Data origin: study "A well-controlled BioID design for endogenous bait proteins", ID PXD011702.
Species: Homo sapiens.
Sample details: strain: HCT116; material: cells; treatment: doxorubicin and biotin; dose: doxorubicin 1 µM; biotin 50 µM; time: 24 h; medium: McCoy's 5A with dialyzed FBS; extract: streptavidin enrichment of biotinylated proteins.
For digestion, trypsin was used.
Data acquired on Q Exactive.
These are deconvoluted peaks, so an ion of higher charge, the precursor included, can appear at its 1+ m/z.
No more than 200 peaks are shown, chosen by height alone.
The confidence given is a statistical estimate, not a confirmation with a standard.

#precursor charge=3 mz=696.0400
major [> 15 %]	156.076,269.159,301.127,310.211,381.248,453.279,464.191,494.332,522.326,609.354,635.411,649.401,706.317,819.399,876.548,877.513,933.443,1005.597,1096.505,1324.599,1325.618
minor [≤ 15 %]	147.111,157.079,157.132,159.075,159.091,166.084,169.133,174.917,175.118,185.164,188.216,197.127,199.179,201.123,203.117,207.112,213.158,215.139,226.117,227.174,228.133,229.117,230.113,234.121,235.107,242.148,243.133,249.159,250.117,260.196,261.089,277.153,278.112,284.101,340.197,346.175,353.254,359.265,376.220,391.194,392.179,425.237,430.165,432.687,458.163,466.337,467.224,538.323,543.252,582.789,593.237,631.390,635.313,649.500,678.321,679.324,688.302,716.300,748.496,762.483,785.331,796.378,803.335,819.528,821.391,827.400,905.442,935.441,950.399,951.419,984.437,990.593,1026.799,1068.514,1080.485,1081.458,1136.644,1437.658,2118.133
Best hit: YHYELLNYIDLPVLAIH
Estimated probability: 99%
Mods: none
Error: +2.2 ppm
Explained intensity: 70%
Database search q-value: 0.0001
Organism: Homo sapiens
Observed mass: 2085.098 Da
Residues whose order the peaks leave open: Y1-H2, P12-V13
Peak assignments: 649.401: y6, 933.443: b7, 1096.505: b8, 877.513: y8, 381.248: internal-PVLA, 706.317: b5, 819.399: b6, 156.076: y1, 494.332: internal-PVLAI, 453.279: y4, 301.127: b2, 310.211: internal-LPV, 269.159: y2, 464.191: b3, 169.133: internal-PV-CO, 340.197: y3, 197.127: internal-PV, 593.237: b4, 250.117: internal-NY-CO, 762.483: y7, 229.117: internal-ID, 249.159: internal-YI-CO, 278.112: internal-NY, 392.179: internal-YID, 199.179: internal-LL-CO, 201.123: internal-ID-CO, 990.593: y9, 425.237: internal-DLPV, 1068.514: a8, 277.153: internal-YI, 228.133: internal-LN, 688.302: b5-H2O, 227.174: internal-LL, 905.442: a7, 543.252: internal-HYEL, 678.321: a5, 467.224: b7²⁺, 185.164: internal-VL-CO, 391.194: internal-LNY, 243.133: internal-EL, 213.158: internal-VL, 157.079: y1 iso1, 215.139: internal-EL-CO